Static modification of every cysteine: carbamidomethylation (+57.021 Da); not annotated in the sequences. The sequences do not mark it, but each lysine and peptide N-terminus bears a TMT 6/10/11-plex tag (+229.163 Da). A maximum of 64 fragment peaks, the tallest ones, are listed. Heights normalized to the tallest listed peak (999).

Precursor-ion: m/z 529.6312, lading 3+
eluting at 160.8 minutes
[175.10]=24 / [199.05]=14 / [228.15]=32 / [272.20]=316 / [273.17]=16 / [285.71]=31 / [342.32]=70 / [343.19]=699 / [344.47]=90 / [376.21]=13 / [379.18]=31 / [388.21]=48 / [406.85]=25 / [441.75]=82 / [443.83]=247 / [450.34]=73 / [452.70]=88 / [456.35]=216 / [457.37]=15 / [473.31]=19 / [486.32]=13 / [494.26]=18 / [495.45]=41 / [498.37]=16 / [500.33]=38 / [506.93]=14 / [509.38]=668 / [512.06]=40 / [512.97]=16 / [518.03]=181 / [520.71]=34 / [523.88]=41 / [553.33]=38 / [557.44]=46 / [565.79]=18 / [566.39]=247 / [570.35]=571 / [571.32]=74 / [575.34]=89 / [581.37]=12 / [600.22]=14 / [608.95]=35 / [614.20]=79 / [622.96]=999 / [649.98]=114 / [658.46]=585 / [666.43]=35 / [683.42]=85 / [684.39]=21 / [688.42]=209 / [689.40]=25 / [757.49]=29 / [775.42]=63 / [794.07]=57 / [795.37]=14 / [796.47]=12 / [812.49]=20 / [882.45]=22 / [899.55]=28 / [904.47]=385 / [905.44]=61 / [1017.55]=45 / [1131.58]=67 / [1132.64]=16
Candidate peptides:
  VDMLSEINIAPR, near certain
PTMs: only the fixed ones
Chemical formula: C66[13C]4H120N17[15N]O21S
Mass error: +1.1 ppm
Matched intensity: 84%
Backbone bonds with an ion: 9 of 11
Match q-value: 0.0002
From protein: CCR4-NOT transcription complex subunit 1 (CNOT1, A5YKK6)
Species: Homo sapiens
Precursor neutral mass: 1585.872 Da
Residues the ladder does not order: V1-M3
Identified fragments: 175.10 is y1; 272.20 is y2; 343.19 is y3; 456.35 is y4; 570.35 is y5; 285.71 is y5(2+); 683.42 is y6; 342.32 is y6(2+); 812.49 is y7; 406.85 is y7(2+); 899.55 is y8; 450.34 is y8(2+); 575.34 is b3; 688.42 is b4; 775.42 is b5; 904.47 is b6; 452.70 is b6(2+); 1017.55 is b7; 509.38 is b7(2+); 1131.58 is b8; 566.39 is b8(2+); 622.96 is b9(2+); 658.46 is b10(2+); 553.33 is y5-NH3; 666.43 is y6-NH3; 882.45 is y8-NH3; 757.49 is b5-H2O; 443.83 is b6-H2O(2+); 500.33 is b7-H2O(2+); 457.37 is y4+i; 571.32 is y5+i; 684.39 is y6+i; 689.40 is b4+i; 905.44 is b6+i; 1132.64 is b8+i

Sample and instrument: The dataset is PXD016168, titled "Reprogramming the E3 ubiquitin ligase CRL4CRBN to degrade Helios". The origin of the sample is Homo sapiens. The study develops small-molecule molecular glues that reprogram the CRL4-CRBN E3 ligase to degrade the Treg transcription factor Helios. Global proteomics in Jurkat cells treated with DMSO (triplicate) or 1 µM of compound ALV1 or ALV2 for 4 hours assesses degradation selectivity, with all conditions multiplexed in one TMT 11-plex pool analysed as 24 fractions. Sample details: run type: fraction series; strain: Jurkat; material: cells; health: T-cell acute lymphoblastic leukemia cell line; time: 4 hours; tmt channels: vehicle (DMSO) x3, ALV1 1 µM, ALV2 1 µM; fraction: 7. The peptides result from digestion with trypsin. Which instrument and fragmentation? Orbitrap Fusion Lumos and CID. Fragment masses are of low resolution, good to about 0.5 m/z.